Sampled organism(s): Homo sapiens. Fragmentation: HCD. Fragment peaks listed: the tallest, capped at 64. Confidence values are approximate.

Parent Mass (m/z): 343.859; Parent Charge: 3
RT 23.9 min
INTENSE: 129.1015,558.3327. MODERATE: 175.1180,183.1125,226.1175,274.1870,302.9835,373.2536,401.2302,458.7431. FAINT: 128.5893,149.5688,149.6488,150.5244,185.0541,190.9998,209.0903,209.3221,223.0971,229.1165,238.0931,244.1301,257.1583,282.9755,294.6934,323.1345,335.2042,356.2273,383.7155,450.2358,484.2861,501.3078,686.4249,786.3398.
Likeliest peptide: LDDKGQVVR
Match confidence: very strong
Mods: none
Monoisotopic mass: 1028.5615 Da
Matched intensity: 62%
Backbone bonds with an ion: 8 of 8
Source protein: Gamma-butyrobetaine dioxygenase (BBOX1, O75936)
Species: Homo sapiens
Neutral mass: 1028.555 Da
Order taken from the database: none
Assigned peaks:
  175.12 y1+
  274.19 y2+
  373.25 y3+
  501.31 y4+
  558.33 y5+
  686.42 y6+
  401.23 y7++
  458.74 y8++
  229.12 b2+
  257.16 y2-NH3+
  356.23 y3-NH3+
  484.29 y4-NH3+
  335.20 y6-NH3++
  244.13 internal DK